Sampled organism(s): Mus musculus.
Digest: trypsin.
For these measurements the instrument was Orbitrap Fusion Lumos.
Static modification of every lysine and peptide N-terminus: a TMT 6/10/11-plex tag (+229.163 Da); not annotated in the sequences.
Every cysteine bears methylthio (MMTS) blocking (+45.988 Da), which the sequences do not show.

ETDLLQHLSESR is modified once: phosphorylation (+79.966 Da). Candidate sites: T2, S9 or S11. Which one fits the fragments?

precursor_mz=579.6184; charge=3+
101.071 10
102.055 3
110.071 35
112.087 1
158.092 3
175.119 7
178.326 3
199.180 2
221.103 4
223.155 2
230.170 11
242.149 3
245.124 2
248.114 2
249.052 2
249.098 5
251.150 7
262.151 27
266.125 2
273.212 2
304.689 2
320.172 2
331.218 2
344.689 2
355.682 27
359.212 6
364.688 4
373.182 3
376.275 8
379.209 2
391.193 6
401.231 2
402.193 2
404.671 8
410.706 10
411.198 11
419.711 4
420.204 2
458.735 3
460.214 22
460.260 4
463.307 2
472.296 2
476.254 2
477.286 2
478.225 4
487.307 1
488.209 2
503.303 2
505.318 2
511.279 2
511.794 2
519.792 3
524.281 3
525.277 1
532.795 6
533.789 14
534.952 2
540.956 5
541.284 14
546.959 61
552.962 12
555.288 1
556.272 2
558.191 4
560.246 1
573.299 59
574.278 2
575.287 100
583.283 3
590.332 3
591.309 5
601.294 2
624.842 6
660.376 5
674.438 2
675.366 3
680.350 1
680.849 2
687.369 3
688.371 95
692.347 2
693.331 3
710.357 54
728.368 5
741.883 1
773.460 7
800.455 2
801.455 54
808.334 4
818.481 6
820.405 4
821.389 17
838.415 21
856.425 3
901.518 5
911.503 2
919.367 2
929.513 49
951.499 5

The modification lies on S9, hence ETDLLQHLS(ph)ESR. S9 fits y2 at 262.151 and y3 at 391.193; the alternative, S11, fails to. Compatible with b3 at 575.287, b4 at 688.371 and b5 at 801.455: S9. Not compatible: T2.

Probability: 99%
Assignments:
| m/z | ion |
|---|---|
| 101.071 | immonium Q |
| 102.055 | immonium E |
| 110.071 | immonium H |
| 112.087 | immonium R-NH3 |
| 158.092 | y1-NH3 |
| 175.119 | y1 |
| 223.155 | internal HL-CO |
| 230.170 | cleaved tag |
| 242.149 | internal LQ |
| 245.124 | y2-NH3 |
| 251.150 | internal HL |
| 262.151 | y2 |
| 266.125 | internal QH |
| 331.218 | a1 |
| 355.682 | y6-H3PO4++ |
| 359.212 | b1 |
| 373.182 | y3-H2O |
| 379.209 | internal LQH |
| 391.193 | y3 |
| 404.671 | y6++ |
| 419.711 | y7-H3PO4++ |
| 460.214 | y4-H3PO4 |
| 460.260 | b2 |
| 476.254 | y8-H3PO4++ |
| 525.277 | b7-NH3++ |
| 532.795 | y9-H3PO4++ |
| 533.789 | b7++ |
| 546.959 | p-H3PO4+++ |
| 558.191 | y4 |
| 573.299 | y5-H3PO4 |
| 575.287 | b3 |
| 590.332 | b8++ |
| 624.842 | b9-H3PO4++ |
| 660.376 | a4 |
| 688.371 | b4 |
| 710.357 | y6-H3PO4 |
| 773.460 | a5 |
| 801.455 | b5 |
| 808.334 | y6 |
| 838.415 | y7-H3PO4 |
| 901.518 | a6 |
| 911.503 | b6-H2O |
| 919.367 | y7-NH3 |
| 929.513 | b6 |
| 951.499 | y8-H3PO4 |